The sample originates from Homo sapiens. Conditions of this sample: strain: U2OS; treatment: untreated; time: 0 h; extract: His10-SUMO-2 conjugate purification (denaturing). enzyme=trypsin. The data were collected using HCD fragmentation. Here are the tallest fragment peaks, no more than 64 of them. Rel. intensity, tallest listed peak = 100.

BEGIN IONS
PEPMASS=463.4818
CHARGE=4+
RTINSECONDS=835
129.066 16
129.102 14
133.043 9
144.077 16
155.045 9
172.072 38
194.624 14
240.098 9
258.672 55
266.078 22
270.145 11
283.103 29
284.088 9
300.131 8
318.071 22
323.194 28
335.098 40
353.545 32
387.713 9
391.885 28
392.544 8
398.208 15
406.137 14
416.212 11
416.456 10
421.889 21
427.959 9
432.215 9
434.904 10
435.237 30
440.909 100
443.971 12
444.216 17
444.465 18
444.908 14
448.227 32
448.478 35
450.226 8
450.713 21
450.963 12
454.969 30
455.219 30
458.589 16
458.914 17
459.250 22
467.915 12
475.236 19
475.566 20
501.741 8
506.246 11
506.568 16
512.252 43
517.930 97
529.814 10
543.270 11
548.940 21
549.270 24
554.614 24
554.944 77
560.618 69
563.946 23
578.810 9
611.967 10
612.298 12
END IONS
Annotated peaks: y4^2 at 258.672, y5^2 at 323.194, y6^2 at 387.713, y8^2 at 529.814, y8^3 at 353.545, y9^3 at 391.885, y10^3 at 440.909, y12^3 at 517.930, y13^3 at 560.618, b1 at 172.072, b2 at 300.131, y1-H2O at 129.102, y9-NH3^2 at 578.810, b2-NH3 at 283.103, a1 at 144.077, imm C(cam) at 133.043
Suggested sequence: (carb)-QQC(cam)AFDRKEEGRRK (0.99)
Modifications: carbamylation on the N-terminus and carbamidomethylation on C3; Formula: C74H123N29O25S; Calculated mass: 1849.8966 Da; Explained intensity: 38%; Bond coverage: 8 of 13; Order not shown by the fragments: C3-A4, R7-K8, G11-K14